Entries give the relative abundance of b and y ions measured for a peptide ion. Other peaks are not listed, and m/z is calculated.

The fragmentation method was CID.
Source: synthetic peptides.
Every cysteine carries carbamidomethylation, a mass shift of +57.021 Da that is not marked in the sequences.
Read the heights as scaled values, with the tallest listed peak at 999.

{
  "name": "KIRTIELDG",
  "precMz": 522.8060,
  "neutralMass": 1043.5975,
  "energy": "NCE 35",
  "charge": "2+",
  "mass_to_charge": [191.066,242.186,250.171,304.150,371.235,398.287,402.217,433.193,458.759,485.290,499.335,546.277,612.419,647.325,741.462,803.426,854.546,916.510,969.573],
  "ab": [55,5,1,40,82,41,1,16,4,999,19,3,93,8,190,64,137,85,1],
  "label": ["y2","b2","b4^2","y3","b6^2","b3","y7^2","y4","y8^2","b8^2","b4","y5","b5","y6","b6","y7","b7","y8","b8"]
}

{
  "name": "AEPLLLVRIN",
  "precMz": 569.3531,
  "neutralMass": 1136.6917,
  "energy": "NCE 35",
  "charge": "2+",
  "mass_to_charge": [201.087,246.145,298.140,307.703,364.245,402.246,411.224,446.784,469.313,501.314,503.326,524.308,533.835,614.398,637.392,727.482,736.460,840.567,892.561,937.619,1005.646],
  "ab": [25,37,10,1,1,146,29,54,999,136,48,117,8,135,129,62,122,5,102,61,78],
  "label": ["b2","y2","b3","y5^2","y6^2","y3","b4","b8^2","y8^2","y4","b9^2","b5","y9^2","y5","b6","y6","b7","y7","b8","y8","b9"]
}

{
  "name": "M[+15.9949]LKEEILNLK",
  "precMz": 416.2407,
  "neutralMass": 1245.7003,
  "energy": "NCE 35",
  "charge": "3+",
  "mass_to_charge": [147.113,187.624,195.114,244.166,259.636,260.197,261.127,300.708,324.157,365.229,374.240,380.699,389.222,429.750,437.241,487.324,493.798,494.263,518.264,550.340,550.805,600.408,647.307,729.451,760.391,858.493,873.475,986.588,987.518],
  "ab": [29,14,7,106,29,65,39,147,139,39,347,312,369,28,50,999,144,150,63,160,160,155,310,14,89,10,4,1,2],
  "label": ["y1","y3^2","b3^2","y4^2","b4^2","y2","b2","y5^2","b5^2","y6^2","y3","b6^2","b3","y7^2","b7^2","y4","y8^2","b8^2","b4","y9^2","b9^2","y5","b5","y6","b6","y7","b7","y8","b8"]
}

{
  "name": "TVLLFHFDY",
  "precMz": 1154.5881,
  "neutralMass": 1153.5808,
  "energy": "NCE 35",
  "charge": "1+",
  "mass_to_charge": [427.292,444.177,574.360,581.235,711.419,728.304,841.388,858.487,954.472,973.514,1053.540],
  "ab": [18,19,55,596,574,348,238,963,347,999,16],
  "label": ["b4","y3","b5","y4","b6","y5","y6","b7","y7","b8","y8"]
}

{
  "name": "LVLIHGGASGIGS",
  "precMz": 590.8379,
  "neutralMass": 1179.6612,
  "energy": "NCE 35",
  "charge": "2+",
  "mass_to_charge": [213.160,276.155,317.208,326.244,333.177,381.237,420.209,424.753,428.220,439.328,453.264,484.762,491.246,509.806,534.296,538.317,548.267,576.387,605.289,633.408,690.430,742.348,761.467,848.499,855.432,905.520,968.516,1018.604,1067.584,1075.626],
  "ab": [161,42,1,125,62,7,138,7,9,116,560,270,51,890,103,939,35,215,95,30,66,251,320,238,183,645,587,999,19,44],
  "label": ["b2","y3","b6^2","b3","y4","b8^2","y5","b9^2","y10^2","b4","b10^2","y11^2","y6","b11^2","y12^2","b12^2","y7","b5","y8","b6","b7","y9","b8","b9","y10","b10","y11","b11","y12","b12"]
}

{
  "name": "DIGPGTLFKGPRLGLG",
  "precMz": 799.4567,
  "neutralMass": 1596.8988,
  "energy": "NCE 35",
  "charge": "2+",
  "mass_to_charge": [229.118,246.145,286.140,359.229,383.193,399.253,440.214,465.258,472.787,515.330,529.329,541.262,542.295,579.853,608.364,612.383,620.346,654.346,656.890,669.404,676.888,685.401,705.399,741.943,761.941,797.499,801.414,929.509,944.568,986.531,1057.652,1083.583,1158.699,1215.721,1239.684,1312.774,1352.769,1369.795,1409.790,1482.879],
  "ab": [2,1,4,5,4,5,8,3,6,13,9,17,6,22,25,149,39,35,442,670,69,833,28,999,49,1,10,23,341,48,155,6,45,31,6,37,3,38,1,1],
  "label": ["b2","y3","b3","y4","b4","y8^2","b5","b9^2","y9^2","y5","y10^2","b6","b11^2","y11^2","y12^2","y6","b12^2","b7","y13^2","y7","b13^2","y14^2","b14^2","y15^2","b15^2","y8","b8","b9","y9","b10","y10","b11","y11","y12","b12","y13","b13","y14","b14","y15"]
}